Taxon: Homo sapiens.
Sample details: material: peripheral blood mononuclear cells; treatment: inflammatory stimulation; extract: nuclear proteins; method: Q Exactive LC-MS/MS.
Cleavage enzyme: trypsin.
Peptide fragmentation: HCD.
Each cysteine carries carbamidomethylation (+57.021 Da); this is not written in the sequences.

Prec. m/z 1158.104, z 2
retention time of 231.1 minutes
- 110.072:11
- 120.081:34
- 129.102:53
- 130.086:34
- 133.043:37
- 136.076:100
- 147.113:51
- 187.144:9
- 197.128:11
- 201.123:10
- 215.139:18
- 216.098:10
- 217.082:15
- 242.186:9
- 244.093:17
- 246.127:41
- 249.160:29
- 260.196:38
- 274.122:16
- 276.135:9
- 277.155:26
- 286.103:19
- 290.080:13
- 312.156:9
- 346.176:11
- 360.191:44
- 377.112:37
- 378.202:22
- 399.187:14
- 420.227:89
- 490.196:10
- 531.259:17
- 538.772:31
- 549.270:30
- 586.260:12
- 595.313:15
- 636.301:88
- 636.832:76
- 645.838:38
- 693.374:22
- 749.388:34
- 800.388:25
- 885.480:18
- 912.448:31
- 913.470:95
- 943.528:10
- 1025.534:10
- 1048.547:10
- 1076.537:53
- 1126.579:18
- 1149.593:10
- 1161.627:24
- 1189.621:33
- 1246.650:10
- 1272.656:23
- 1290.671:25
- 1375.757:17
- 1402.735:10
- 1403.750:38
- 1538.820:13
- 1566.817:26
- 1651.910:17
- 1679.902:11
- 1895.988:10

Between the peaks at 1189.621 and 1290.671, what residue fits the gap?
gap=101.050; residue=threonine (T); residue mass=101.048

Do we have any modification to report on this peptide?
No, none to report.

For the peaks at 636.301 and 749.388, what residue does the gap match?
Gap 113.087: leucine or isoleucine (L/I), residue mass 113.084.

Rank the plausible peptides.
NEADRTLIYITLYISECLK
Conf.: 99%

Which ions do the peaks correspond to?
129.102: y1-H2O
130.086: y1-NH3
133.043: imm. C(cam)
136.076: imm. Y
147.113: y1
187.144: int TL-CO
197.128: int TL-H2O
201.123: int IS
215.139: int TL
216.098: a2
217.082: int SE
242.186: y2-H2O
244.093: b2
246.127: int CL-CO
249.160: int IY-CO
260.196: y2
274.122: int CL
277.155: int IY
290.080: int EC
360.191: int YIT-H2O
377.112: int SEC
378.202: int YIT
420.227: y3
490.196: int ISEC
531.259: y4-H2O
538.772: b9++
549.270: y4
586.260: b5
595.313: b10++
636.301: y5
636.832: b11-H2O++
645.838: b11++
693.374: b12-H2O++
749.388: y6
800.388: b7
885.480: a8
912.448: y7
913.470: b8
943.528: y15++
1025.534: y8
1048.547: a9
1076.537: b9
1126.579: y9
1149.593: prec-NH3++
1161.627: a10
1189.621: b10
1272.656: b11-H2O
1290.671: b11
1375.757: a12
1402.735: y11
1403.750: b12
1538.820: a13
1566.817: b13
1651.910: a14
1679.902: b14
1895.988: b16